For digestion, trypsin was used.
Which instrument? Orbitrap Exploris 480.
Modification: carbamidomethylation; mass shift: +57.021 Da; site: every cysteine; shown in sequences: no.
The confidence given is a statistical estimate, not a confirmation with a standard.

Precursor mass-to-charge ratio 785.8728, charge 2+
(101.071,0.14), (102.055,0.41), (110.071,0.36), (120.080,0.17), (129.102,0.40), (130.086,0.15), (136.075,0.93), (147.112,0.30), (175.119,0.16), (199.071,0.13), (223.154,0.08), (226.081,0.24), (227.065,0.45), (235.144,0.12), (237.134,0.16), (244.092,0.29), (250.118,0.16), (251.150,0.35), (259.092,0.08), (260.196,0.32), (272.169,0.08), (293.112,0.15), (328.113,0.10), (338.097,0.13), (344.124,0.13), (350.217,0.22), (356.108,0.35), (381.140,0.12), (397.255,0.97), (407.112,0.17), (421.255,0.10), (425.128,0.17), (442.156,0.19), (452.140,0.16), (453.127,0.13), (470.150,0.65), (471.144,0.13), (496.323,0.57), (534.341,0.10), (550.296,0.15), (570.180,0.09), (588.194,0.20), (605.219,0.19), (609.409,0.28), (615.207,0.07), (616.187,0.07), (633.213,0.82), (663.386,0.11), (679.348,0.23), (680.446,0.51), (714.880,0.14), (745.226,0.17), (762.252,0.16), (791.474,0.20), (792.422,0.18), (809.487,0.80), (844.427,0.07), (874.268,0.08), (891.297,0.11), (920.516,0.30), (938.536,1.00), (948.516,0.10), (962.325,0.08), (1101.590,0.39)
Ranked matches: {"(-17.03)-QDENYEEAIVHLK": "firm"}
Chemical formula: C69H103N17O25 | Calculated monoisotopic mass: 1569.7311 Da | Backbone bonds with an ion: 11 of 12 | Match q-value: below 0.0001 | Observed mass: 1569.731 Da | Order not shown by the fragments: Q1-D2
Identified fragments: 101.071: imm Q; 102.055: imm E; 110.071: imm H; 129.102: y1-H2O; 130.086: y1-NH3; 136.075: imm Y; 147.112: y1; 199.071: a2; 223.154: HL-CO internal; 226.081: EN-H2O internal; 227.065: b2; 237.134: VH internal; 244.092: EN internal; 251.150: HL internal; 259.092: EE internal; 260.196: y2; 293.112: YE internal; 328.113: a3; 338.097: b3-H2O; 350.217: IVH internal; 356.108: b3; 397.255: y3; 421.255: AIVH internal; 442.156: a4; 452.140: b4-H2O; 453.127: b4-NH3; 470.150: b4; 496.323: y4; 605.219: a5; 609.409: y5; 615.207: b5-H2O; 616.187: b5-NH3; 633.213: b5; 680.446: y6; 745.226: b6-NH3; 762.252: b6; 791.474: y7-H2O; 809.487: y7; 874.268: b7-NH3; 891.297: b7; 920.516: y8-H2O; 938.536: y8; 1101.590: y9